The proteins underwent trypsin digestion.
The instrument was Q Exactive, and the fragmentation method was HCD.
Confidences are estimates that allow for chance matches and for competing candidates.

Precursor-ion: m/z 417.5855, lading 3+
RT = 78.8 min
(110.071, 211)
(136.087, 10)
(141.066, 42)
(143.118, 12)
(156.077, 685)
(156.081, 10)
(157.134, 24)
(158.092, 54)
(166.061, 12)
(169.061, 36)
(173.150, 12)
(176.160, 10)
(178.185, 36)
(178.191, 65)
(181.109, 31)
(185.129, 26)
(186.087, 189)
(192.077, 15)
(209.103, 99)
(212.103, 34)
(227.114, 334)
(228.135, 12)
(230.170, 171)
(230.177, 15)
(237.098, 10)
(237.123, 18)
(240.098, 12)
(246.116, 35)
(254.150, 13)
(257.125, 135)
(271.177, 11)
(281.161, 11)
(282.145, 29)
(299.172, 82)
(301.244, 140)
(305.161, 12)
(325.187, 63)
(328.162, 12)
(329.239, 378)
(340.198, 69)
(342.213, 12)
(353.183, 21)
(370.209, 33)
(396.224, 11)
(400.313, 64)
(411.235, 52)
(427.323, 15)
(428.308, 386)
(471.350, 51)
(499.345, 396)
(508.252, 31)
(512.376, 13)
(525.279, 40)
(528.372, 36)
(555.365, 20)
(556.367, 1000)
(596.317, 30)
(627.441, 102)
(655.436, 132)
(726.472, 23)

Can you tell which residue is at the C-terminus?
Histidine (H).

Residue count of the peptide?
Peptide length = 11 residues.

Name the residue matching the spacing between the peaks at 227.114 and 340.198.
The step is 113.084; leucine or isoleucine (L/I) has residue mass 113.084 and matches it.

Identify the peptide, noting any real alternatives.
[+229.1629]-VVAGVANALAH
Reliability: confident

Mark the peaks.
110.071: imm. H; 156.077: y(1); 157.134: internal AL-CO; 158.092: internal AN-CO; 185.129: internal AL; 186.087: internal AN; 209.103: y(2)-H2O; 227.114: y(2); 228.135: internal VAG; 230.170: tag ion; 257.125: internal ANA; 299.172: internal NAL; 301.244: a(1); 329.239: b(1); 340.198: y(3); 370.209: internal ANAL; 400.313: a(2); 411.235: y(4); 428.308: b(2); 471.350: a(3); 499.345: b(3); 508.252: y(5)-NH3; 525.279: y(5); 528.372: a(4); 556.367: b(4); 596.317: y(6); 627.441: a(5); 655.436: b(5); 726.472: b(6)

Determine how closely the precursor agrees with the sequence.
m/z calculated: 417.5855. Resulting error: +0.1 ppm.

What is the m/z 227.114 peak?
m/z 227.114 is labelled y(2), which refers to the last 2 residues (AH), charge 1+.

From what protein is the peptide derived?
Hemoglobin subunit delta (HBD, P02042), residues 134 to 144 (other genes whose proteins hold it: 2).

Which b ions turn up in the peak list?
b1, b2, b3, b4, b5 and b6.